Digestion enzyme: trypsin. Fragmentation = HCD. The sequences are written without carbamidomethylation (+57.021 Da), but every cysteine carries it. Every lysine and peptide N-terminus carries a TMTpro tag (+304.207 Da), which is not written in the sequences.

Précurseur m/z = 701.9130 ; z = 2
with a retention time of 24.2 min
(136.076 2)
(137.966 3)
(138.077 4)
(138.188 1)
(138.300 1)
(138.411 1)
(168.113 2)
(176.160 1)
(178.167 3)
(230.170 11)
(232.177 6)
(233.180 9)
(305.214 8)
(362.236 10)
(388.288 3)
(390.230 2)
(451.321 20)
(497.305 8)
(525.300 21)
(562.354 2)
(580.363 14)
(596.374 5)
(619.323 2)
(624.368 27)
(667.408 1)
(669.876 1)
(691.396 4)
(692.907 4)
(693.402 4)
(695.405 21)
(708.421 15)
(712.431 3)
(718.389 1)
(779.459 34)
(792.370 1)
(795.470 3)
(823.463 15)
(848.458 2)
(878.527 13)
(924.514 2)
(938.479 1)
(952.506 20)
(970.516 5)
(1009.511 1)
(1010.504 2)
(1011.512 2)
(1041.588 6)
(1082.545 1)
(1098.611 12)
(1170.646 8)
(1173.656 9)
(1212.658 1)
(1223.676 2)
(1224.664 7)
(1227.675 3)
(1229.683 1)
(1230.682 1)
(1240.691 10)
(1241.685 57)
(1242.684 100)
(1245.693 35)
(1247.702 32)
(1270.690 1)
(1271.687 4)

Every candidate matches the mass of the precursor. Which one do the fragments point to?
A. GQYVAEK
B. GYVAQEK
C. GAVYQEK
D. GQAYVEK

(B)
Matches (b and y ions) = 6 for A, 13 for B, 8 for C and 6 for D.

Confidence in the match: confident
Peak labels: imm Y 136.076, tag ion 305.214, b_1 362.236, y_4^2+ 390.230, y_1 451.321, a_2 497.305, b_2 525.300, y_2-H2O 562.354, y_2 580.363, a_3 596.374, b_3 624.368, a_4 667.408, y_3-NH3 691.396, prec-H2O^2+ 692.907, prec-NH3^2+ 693.402, b_4 695.405, y_3 708.421, y_4 779.459, a_5 795.470, b_5 823.463, y_5 878.527, a_6 924.514, b_6 952.506, y_6 1041.588